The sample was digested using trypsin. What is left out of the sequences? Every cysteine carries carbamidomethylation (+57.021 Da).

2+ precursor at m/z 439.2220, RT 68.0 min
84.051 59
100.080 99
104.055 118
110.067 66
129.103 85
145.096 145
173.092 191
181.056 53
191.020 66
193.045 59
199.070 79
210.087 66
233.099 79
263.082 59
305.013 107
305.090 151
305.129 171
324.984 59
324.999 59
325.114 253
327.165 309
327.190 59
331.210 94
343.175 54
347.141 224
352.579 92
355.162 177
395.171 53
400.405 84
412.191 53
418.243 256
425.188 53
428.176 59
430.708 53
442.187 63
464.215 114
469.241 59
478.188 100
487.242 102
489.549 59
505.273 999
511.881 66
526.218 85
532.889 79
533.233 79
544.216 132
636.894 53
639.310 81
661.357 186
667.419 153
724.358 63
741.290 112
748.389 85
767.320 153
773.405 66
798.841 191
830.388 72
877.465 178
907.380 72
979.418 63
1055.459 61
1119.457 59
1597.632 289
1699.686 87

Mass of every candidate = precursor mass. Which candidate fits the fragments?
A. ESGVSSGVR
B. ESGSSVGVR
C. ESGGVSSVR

The answer is ESGVSSGVR, option A. The matched b and y ions number 5 for A, 3 for B and 2 for C.

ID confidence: very high
Matched peaks: 331.210 is y3; 418.243 is y4; 505.273 is y5; 661.357 is y7; 748.389 is y8; 199.070 is b2-H2O; 355.162 is b4-H2O; 442.187 is b5-H2O; 430.708 is precursor-NH3^2+